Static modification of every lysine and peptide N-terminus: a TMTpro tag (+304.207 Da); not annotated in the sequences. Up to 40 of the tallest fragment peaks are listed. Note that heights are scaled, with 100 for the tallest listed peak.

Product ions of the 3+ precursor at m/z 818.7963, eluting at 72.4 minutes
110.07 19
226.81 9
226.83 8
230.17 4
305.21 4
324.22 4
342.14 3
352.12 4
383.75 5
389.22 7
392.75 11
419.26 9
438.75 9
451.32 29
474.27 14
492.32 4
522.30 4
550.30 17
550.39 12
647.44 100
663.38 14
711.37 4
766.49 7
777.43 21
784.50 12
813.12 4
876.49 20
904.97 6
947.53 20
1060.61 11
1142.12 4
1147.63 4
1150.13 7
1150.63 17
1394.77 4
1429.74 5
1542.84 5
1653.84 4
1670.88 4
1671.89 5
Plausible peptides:
1) NMINVALNN[Ammonia-loss]GTLQHPVK, probability 0.35
2) NMINVALN[Ammonia-loss]NGTLQHPVK, probability 0.35
Precursor neutral mass: 2453.367 Da
Identified fragments under the best match: {"110.07": "immonium H", "305.21": "whole tag", "324.22": "y3++", "392.75": "y4++", "419.26": "b1", "451.32": "y1", "522.30": "a2", "550.30": "b2", "550.39": "y2", "647.44": "y3", "663.38": "b3", "766.49": "y4-H2O", "777.43": "b4", "784.50": "y4", "813.12": "parent-NH3+++", "876.49": "b5", "947.53": "b6", "1060.61": "b7", "1394.77": "y10", "1429.74": "b11", "1670.88": "b13", "1671.89": "b13 iso1"}

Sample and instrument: Digestion protease: trypsin. Which instrument? Orbitrap Fusion Lumos.